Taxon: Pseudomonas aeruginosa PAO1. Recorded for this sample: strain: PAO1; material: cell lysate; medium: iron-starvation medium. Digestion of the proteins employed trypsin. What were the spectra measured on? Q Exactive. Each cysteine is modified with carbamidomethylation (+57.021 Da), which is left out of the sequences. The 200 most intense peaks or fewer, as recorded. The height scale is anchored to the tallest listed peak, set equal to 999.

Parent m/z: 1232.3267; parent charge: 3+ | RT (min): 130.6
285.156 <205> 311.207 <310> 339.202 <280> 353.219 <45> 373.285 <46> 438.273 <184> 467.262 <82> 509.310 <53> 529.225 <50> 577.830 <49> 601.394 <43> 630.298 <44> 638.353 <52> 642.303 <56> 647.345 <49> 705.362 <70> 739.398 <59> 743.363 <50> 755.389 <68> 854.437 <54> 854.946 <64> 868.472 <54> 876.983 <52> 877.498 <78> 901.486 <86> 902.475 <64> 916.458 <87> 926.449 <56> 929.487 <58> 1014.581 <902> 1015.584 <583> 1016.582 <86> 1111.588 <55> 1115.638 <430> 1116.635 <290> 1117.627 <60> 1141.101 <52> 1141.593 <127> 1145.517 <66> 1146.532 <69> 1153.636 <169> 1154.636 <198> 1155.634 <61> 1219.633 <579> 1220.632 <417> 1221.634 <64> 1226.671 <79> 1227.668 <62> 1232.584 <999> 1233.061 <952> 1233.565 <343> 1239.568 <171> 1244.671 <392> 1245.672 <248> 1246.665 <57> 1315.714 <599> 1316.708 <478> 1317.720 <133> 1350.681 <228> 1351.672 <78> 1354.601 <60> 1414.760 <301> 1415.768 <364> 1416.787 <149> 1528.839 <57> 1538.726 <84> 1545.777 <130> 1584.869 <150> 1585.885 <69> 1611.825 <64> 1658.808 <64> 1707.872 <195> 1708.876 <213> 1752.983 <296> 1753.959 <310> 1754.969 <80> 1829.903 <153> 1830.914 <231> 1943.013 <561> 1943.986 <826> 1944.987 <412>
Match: GQVLSLSLGFSHPVDYELPAGIVAETPSQTDILIK
Conf.: 0.90
Close rivals: none
Error: +2.1 ppm
Matched intensity: 47%
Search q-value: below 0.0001
Protein's organism: Pseudomonas aeruginosa
Ions assigned:
285.156  b3
339.202  int. LPAG
373.285  y3
438.273  int. PAGIV
467.262  b5-H2O
509.310  int. PAGIVA
529.225  int. PSQTD
601.394  y5
868.472  y17-NH3^2
876.983  y17^2
1014.581  y9
1015.584  y9 M+1
1016.582  y9 M+2
1115.638  y10
1116.635  y10 M+1
1141.101  b22^2
1141.593  b22^2 M+1
1226.671  b12
1227.668  b12 M+1
1244.671  y11
1245.672  y11 M+1
1246.665  y11 M+2
1315.714  y12
1316.708  y12 M+1
1317.720  y12 M+2
1414.760  y13
1415.768  y13 M+1
1584.869  y15
1585.885  y15 M+1
1752.983  y17
1829.903  b17
1830.914  b17 M+1
1943.013  b18